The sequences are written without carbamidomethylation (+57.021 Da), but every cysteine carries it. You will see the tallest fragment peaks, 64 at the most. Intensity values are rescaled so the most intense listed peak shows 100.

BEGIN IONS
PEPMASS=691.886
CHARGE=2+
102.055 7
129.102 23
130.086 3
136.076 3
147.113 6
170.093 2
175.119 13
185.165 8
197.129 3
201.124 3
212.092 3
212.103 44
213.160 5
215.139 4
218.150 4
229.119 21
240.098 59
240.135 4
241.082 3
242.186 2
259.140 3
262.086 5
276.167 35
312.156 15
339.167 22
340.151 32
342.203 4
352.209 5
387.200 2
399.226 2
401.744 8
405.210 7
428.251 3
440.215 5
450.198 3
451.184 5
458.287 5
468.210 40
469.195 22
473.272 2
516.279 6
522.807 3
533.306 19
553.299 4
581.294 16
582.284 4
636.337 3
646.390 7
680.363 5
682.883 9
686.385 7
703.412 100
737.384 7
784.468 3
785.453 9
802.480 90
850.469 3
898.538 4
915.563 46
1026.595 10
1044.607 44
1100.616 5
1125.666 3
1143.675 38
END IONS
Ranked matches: no peptide assigned

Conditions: The sample derives from Borreliella burgdorferi. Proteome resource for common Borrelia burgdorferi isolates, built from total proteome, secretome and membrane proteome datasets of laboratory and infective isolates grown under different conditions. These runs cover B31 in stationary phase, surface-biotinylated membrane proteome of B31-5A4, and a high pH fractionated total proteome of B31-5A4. Sample details: run type: fraction series; strain: B31-5A4; extract: total proteome, high pH reversed-phase fractionation; fraction: fraction 12.